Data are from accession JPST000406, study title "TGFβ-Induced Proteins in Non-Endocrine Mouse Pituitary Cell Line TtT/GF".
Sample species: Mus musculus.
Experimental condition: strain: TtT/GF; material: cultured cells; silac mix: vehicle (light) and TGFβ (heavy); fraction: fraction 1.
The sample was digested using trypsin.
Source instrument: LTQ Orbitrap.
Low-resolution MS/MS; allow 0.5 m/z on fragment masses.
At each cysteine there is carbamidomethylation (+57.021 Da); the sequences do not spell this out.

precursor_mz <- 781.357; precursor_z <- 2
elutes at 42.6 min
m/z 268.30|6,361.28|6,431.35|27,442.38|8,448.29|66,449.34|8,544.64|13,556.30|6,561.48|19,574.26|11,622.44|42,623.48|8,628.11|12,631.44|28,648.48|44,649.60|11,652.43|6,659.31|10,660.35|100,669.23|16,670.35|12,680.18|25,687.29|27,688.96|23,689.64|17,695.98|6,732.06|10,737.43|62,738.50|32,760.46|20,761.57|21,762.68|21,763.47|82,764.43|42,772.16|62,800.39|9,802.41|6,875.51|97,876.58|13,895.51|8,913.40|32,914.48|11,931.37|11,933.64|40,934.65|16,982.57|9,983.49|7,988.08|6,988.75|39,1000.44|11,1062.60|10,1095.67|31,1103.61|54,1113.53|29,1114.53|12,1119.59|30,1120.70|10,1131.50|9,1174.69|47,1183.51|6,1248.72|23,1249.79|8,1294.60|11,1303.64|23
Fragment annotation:
268.30,y(2)
431.35,y(3)
442.38,b(5)-NH3
556.30,b(6)-H2O
574.26,b(6)
631.44,y(5)
652.43,y(11)++
687.29,b(7)
695.98,y(12)++
760.46,y(6)
772.16,parent-H2O++
802.41,b(8)
875.51,y(7)
876.58,y(7) isotope
913.40,b(9)-H2O
914.48,b(9)-H2O isotope
931.37,b(9)
988.75,y(8)
1000.44,b(10)-H2O
1103.61,y(9)
1113.53,b(11)-H2O
1131.50,b(11)
1174.69,y(10)
1294.60,b(12)
1303.64,y(11)
ID: NGSEADIDESLYSR[Label:13C(6)] (99%)
Modified residues: a heavy SILAC label on R14
Formula: C57[13C]6H98N18O28
Cleavages seen: 10 of 13
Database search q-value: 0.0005
Taxon: Mus musculus
Residues the ladder does not order: N1-G2, S10-L11, S13-R14